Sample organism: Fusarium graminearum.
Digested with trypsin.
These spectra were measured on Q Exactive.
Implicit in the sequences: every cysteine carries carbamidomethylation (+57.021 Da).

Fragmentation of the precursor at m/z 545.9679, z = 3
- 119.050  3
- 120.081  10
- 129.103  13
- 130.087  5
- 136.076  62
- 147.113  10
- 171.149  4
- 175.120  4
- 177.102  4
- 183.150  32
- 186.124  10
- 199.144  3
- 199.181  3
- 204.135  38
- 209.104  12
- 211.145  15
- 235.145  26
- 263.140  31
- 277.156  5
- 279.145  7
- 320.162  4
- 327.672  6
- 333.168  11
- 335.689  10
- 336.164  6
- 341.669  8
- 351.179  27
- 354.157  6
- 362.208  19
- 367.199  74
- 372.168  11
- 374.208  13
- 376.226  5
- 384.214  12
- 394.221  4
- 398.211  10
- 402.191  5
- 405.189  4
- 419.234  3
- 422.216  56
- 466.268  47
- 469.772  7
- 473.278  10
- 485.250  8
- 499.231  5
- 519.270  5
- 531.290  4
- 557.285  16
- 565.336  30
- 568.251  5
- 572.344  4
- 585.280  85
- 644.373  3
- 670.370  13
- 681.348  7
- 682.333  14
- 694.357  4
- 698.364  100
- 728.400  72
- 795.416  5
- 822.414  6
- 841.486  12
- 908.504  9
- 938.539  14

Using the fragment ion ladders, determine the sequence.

Charge 3+ and m/z 545.9679 put the neutral mass of the precursor at 1634.882 Da.

y-ion series, C-terminus onward, starting at 19.018 (water plus a proton):
y1 147.113: +128.095 = K
y2 204.135: +57.022 = G
y3 367.199: +163.064 = Y
y4 466.268: +99.069 = V
y5 565.336: +99.068 = V
y6 728.400: +163.064 = Y
y7 841.486: +113.086 = L/I
y8 938.539: +97.053 = P
The last y ion falls 697.35 short of MH+, which corresponds to an unassigned stretch

With a proton (1.007) as the starting point, the b ladder from the N-terminus reads:
b ion 351.179: +350.172 = an unassigned stretch
b ion 422.216: +71.037 = A
b ion 585.280: +163.064 = Y
b ion 698.364: +113.084 = L/I
b ion 795.416: +97.052 = P
b ion 908.504: +113.088 = L/I

Reading, N- to C-terminus: [350.172]AYLPLYVVYGK (unresolved stretches are given as masses). Any L could be I.

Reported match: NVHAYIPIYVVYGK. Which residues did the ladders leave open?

350.172 = NVH (calculated 350.170)
Peptide mass: 1634.882 Da (calculated).

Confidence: very strong, 99%
Annotated peaks: b6+ 698.364 | b5+ 585.280 | y3+ 367.199 | y6+ 728.400 | Imm-Y 136.076 | b4+ 422.216 | y4+ 466.268 | y2+ 204.135 | int IP-CO 183.150 | int YV 263.140 | y5+ 565.336 | b3+ 351.179 | int YV-CO 235.145 | int YVV 362.208 | a5+ 557.285 | int IP 211.145 | y8+ 938.539 | int YIP 374.208 | a6+ 670.370 | y1-H2O+ 129.103 | int HA 209.104 | y7+ 841.486 | int HAY 372.168 | b3-H2O+ 333.168 | b7++ 398.211 | a2+ 186.124 | int PIYV 473.278 | y1+ 147.113 | b8+ 908.504 | int HAYI 485.250 | y8++ 469.772 | int IYV 376.226 | int YI 277.156 | b7+ 795.416 | b5-NH3+ 568.251 | y1-NH3+ 130.087 | b4-NH3+ 405.189 | int VYG 320.162 | a4+ 394.221 | int PIYVV 572.344 | int VV-CO 171.149 | int VV 199.144